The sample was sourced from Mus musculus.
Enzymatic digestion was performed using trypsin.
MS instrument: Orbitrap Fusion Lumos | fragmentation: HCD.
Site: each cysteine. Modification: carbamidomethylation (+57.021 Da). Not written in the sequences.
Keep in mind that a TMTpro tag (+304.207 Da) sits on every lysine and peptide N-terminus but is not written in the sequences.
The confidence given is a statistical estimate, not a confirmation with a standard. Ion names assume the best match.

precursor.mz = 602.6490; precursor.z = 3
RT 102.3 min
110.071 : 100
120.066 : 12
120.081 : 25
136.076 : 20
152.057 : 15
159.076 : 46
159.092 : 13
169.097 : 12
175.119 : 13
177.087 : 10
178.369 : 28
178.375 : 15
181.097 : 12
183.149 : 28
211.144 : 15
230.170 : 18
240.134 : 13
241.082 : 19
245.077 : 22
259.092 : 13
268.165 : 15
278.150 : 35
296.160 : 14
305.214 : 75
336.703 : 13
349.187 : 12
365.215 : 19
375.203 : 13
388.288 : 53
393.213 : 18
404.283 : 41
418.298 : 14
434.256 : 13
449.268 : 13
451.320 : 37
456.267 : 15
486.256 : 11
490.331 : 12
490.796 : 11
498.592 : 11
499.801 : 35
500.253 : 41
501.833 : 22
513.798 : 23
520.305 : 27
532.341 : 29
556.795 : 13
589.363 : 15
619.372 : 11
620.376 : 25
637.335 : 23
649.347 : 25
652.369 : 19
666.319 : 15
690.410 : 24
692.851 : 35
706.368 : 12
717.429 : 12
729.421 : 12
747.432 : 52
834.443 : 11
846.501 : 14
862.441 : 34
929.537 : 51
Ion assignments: 120.066 y1 +T, 177.087 y2 +G, 404.283 b1 +V, 532.341 b2 +Q, 589.363 b3 +G, 690.410 b4 +T, 747.432 b5 +G, 846.501 b6 +V, 159.076 y2-H2O, 729.421 b5-H2O, 929.537 b7-H3PO4, 268.165 internal PLG, 278.150 internal PPT-H2O, 296.160 internal PPT, 393.213 internal PPPT, 305.214 whole tag
Proposed sequence: VQGTGVT[+79.9663]PPPTPLGT [90%]; else VQGTGVTPPPT[+79.9663]PLGT [5%]
Positional isomers that this scan does not fully resolve.
Modifications: phosphorylation on T7; Chemical formula: C71[13C]7H130N17[15N]2O27P; Mass error: -2.5 ppm; Share of listed intensity explained: 31%; Bond coverage: 8 of 14; From protein: Pyridoxal-dependent decarboxylase domain-containing protein 1 (Pdxdc1, Q99K01); Protein positions: 681-695; Organism: Mus musculus; Measured neutral mass: 1804.925 Da; Cleavage: one end was not made by the enzyme; Residues the ladder does not order: T7-L13